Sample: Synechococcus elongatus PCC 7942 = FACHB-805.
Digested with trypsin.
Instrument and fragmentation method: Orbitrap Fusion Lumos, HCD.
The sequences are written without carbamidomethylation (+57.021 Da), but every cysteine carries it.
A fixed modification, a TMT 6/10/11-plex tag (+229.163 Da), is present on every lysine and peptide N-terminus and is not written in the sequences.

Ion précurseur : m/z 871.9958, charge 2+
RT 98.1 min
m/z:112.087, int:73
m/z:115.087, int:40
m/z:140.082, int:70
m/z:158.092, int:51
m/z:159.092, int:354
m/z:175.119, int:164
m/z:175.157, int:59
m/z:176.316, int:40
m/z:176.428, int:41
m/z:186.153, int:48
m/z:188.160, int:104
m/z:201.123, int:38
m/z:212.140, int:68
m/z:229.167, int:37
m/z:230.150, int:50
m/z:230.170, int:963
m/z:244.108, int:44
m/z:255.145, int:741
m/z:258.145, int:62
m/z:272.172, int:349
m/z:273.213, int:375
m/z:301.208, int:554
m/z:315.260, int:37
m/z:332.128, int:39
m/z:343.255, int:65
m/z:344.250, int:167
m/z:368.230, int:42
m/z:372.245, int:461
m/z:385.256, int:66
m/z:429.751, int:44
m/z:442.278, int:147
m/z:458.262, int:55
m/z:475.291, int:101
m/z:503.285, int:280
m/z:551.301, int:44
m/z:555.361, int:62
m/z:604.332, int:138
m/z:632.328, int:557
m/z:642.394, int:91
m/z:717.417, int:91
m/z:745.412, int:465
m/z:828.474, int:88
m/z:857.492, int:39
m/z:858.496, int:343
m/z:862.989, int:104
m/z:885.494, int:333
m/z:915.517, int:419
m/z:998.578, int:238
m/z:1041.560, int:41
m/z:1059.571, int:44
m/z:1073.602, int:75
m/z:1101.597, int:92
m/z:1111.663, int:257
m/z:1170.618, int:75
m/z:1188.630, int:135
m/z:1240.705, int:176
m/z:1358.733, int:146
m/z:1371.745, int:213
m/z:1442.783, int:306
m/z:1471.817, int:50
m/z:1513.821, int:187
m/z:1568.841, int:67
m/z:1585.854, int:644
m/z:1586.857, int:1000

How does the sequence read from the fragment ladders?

With a charge of 2+, the precursor at m/z 871.9958 amounts to 1741.977 Da as a neutral molecule.

Start at 19.018 (water plus a proton) and follow the y series from the C-terminus:
y1 175.119: +156.101 = R
y2 272.172: +97.053 = P
y3 385.256: +113.084 = L/I
y4 442.278: +57.022 = G
y5 555.361: +113.083 = L/I
y6 642.394: +87.033 = S
y7 828.474: +186.080 = W
y8 885.494: +57.020 = G
y9 998.578: +113.084 = L/I
y10 1111.663: +113.085 = L/I
y11 1240.705: +129.042 = E
y12 1371.745: +131.040 = M
y13 1442.783: +71.038 = A
What remains between the final y ion and the whole peptide (MH+)? 300.20 = A with the terminal +229.16

Reading the b ions from the N-terminus, with a proton (1.007) as the start:
b1 301.208: +300.201 = A with the terminal +229.16
b2 372.245: +71.037 = A
b3 503.285: +131.040 = M
b4 632.328: +129.043 = E
b5 745.412: +113.084 = L/I
b6 858.496: +113.084 = L/I
b7 915.517: +57.021 = G
b8 1101.597: +186.080 = W
b9 1188.630: +87.033 = S
b11 1358.733: +170.103 = a mass that would fit A + V, or G + L/I
b12 1471.817: +113.084 = L/I
Remaining mass between the last b ion and MH+ - H2O: 253.16 = a mass that would fit P + R

The spectrum matches AAMELLGWSIGLPR, whose calculated mass is 1741.975 Da. The mass differences alone cannot distinguish L from I.

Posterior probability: 99%
Labelled peaks: 112.087 immonium R-NH3, 158.092 y1-NH3, 159.092 immonium W, 175.119 y1, 201.123 int. SI, 230.170 tag ion, 244.108 int. GW, 255.145 y2-NH3, 258.145 int. SIG, 272.172 y2, 273.213 a1, 301.208 b1, 332.128 int. AME, 344.250 a2, 368.230 y3-NH3, 372.245 b2, 385.256 y3, 442.278 y4, 475.291 a3, 503.285 b3, 555.361 y5, 604.332 a4, 632.328 b4, 642.394 y6, 717.417 a5, 745.412 b5, 828.474 y7, 858.496 b6, 862.989 precursor-H2O++, 885.494 y8, 915.517 b7, 998.578 y9, 1073.602 a8, 1101.597 b8, 1111.663 y10, 1170.618 b9-H2O, 1188.630 b9, 1240.705 y11, 1358.733 b11, 1371.745 y12, 1442.783 y13, 1471.817 b12